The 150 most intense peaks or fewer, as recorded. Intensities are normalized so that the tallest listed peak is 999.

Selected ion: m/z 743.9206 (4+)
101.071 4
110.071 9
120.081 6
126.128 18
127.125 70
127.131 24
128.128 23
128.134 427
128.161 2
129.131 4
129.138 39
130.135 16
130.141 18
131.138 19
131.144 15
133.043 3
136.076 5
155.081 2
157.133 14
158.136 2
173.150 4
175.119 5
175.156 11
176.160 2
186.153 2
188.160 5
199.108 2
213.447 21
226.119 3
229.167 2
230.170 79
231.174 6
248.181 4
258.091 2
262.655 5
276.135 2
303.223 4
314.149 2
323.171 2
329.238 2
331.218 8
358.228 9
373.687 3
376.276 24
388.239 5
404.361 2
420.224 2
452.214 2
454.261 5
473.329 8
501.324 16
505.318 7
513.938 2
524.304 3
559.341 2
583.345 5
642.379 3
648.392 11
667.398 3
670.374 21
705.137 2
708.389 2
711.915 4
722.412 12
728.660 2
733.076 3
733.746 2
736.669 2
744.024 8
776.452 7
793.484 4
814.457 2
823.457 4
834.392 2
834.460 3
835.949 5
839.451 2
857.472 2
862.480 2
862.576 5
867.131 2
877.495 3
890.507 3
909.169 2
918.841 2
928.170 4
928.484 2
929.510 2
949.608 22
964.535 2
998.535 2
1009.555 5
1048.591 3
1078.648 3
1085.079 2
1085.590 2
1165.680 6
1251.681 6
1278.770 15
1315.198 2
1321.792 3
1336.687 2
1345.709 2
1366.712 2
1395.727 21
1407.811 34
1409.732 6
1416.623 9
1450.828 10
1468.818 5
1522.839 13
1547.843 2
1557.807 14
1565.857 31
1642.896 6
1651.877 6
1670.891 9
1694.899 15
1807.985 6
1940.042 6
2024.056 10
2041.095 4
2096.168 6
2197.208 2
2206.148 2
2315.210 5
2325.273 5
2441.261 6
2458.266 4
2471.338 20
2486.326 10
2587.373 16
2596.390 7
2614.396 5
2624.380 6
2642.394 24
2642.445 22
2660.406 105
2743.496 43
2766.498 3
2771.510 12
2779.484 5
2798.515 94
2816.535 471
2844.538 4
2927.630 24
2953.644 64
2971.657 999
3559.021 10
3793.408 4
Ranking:
1. [TMT6plex]-TGLFQTSK[TMT6plex]EDELSESK[TMT6plex]EK[TMT6plex] (prob. 0.90)
Modifications: a TMT 6/10/11-plex tag on the N-terminus, a TMT 6/10/11-plex tag on K8, a TMT 6/10/11-plex tag on K16 and a TMT 6/10/11-plex tag on K18
Elemental formula: C119[13C]16H222N26[15N]4O43
Monoisotopic mass: 2971.6525 Da
Mass error: +0.3 ppm
Explained intensity: 32%
From protein: Synaptotagmin-like protein 2 (SYTL2, Q9HCH5)
Peak labels:
m/z 128.134: tag reporter
m/z 230.170: whole tag
m/z 127.125: tag reporter
m/z 129.138: tag reporter
m/z 1407.811: y8
m/z 1565.857: b10
m/z 376.276: y1
m/z 127.131: tag reporter
m/z 128.128: tag reporter
m/z 949.608: y4
m/z 2642.445: y17
m/z 131.138: tag reporter
m/z 130.141: tag reporter
m/z 126.128: tag reporter
m/z 130.135: tag reporter
m/z 501.324: b3
m/z 1694.899: b11
m/z 131.144: tag reporter
m/z 1278.770: y7
m/z 1522.839: y9
m/z 648.392: b4
m/z 2024.056: b14
m/z 1450.828: b9
m/z 331.218: b1
m/z 473.329: a3
m/z 776.452: b5
m/z 505.318: y2
m/z 1165.680: y6
m/z 2096.168: y12
m/z 231.174: whole tag isotope
m/z 1807.985: b12
m/z 1651.877: y10
m/z 120.081: immonium F
m/z 388.239: b2
m/z 583.345: y6++
m/z 862.576: y3
m/z 2325.273: y14
m/z 101.071: immonium Q
m/z 129.131: tag reporter
m/z 303.223: a1
m/z 823.457: b16+++
m/z 1321.792: b8
m/z 1078.648: y5
m/z 733.076: y13+++
m/z 877.495: b6
m/z 1048.591: y12++
m/z 2197.208: y13
m/z 1547.843: b10-H2O
m/z 862.480: y16+++
m/z 964.535: b7

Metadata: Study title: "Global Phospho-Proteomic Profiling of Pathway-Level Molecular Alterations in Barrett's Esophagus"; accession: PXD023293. The sample comes from Homo sapiens. The peptides come from proteins digested with trypsin. The measurements were made on Q Exactive HF-X. The software merged each recognised isotope cluster into one peak at charge 1.